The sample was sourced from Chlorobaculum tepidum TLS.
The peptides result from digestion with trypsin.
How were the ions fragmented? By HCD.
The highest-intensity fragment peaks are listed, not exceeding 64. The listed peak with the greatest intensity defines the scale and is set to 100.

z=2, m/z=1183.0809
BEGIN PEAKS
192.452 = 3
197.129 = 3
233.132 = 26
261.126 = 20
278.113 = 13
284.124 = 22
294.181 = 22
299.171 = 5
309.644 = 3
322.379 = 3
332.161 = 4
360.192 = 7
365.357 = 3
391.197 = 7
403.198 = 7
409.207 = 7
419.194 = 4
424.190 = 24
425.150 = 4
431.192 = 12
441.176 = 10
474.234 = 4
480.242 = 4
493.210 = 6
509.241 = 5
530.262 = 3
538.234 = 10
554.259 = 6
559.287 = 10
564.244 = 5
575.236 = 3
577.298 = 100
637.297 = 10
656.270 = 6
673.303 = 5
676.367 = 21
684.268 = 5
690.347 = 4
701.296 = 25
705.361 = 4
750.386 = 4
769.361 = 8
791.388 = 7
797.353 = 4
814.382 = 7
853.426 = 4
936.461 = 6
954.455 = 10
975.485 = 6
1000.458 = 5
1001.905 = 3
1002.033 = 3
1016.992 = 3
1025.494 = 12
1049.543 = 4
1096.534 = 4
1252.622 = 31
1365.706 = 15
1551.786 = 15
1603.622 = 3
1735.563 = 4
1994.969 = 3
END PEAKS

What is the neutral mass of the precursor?
With 1.00728 as the proton mass, (m/z − 1.00728) × 2 = 2364.147 Da.

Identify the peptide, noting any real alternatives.
M[+15.9949]LYNYIWIGGLAYDVPADFK
Est. probability: 99%

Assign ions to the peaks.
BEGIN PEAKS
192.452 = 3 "?"
197.129 = 3 "b2-CH4SO"
233.132 = 26 "a2"
261.126 = 20 "b2"
278.113 = 13 "int(YN)"
284.124 = 22 "int(PAD)"
294.181 = 22 "y2"
299.171 = 5 "int(GGLA)"
309.644 = 3 "?"
322.379 = 3 "?"
332.161 = 4 "?"
360.192 = 7 "b3-CH4SO"
365.357 = 3 "?"
391.197 = 7 "y3-H2O"
403.198 = 7 "?"
409.207 = 7 "y3"
419.194 = 4 "?"
424.190 = 24 "b3"
425.150 = 4 "?"
431.192 = 12 "int(PADF)"
441.176 = 10 "int(YNY)"
474.234 = 4 "b4-CH4SO"
480.242 = 4 "y4"
493.210 = 6 "?"
509.241 = 5 "?"
530.262 = 3 "?"
538.234 = 10 "b4"
554.259 = 6 "int(LYNY)"
559.287 = 10 "y5-H2O"
564.244 = 5 "?"
575.236 = 3 "?"
577.298 = 100 "y5"
637.297 = 10 "b5-CH4SO"
656.270 = 6 "?"
673.303 = 5 "a5"
676.367 = 21 "y6"
684.268 = 5 "b5-NH3"
690.347 = 4 "?"
701.296 = 25 "b5"
705.361 = 4 "?"
750.386 = 4 "b6-CH4SO"
769.361 = 8 "?"
791.388 = 7 "y7"
797.353 = 4 "b6-NH3"
814.382 = 7 "b6"
853.426 = 4 "?"
936.461 = 6 "b7-CH4SO"
954.455 = 10 "y8"
975.485 = 6 "?"
1000.458 = 5 "b7"
1001.905 = 3 "?"
1002.033 = 3 "?"
1016.992 = 3 "?"
1025.494 = 12 "y9"
1049.543 = 4 "b8-CH4SO"
1096.534 = 4 "?"
1252.622 = 31 "y12"
1365.706 = 15 "y13"
1551.786 = 15 "y14"
1603.622 = 3 "?"
1735.563 = 4 "?"
1994.969 = 3 "?"
END PEAKS

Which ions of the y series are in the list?
y2, y3, y4, y5, y6, y7, y8, y9, y12, y13 and y14.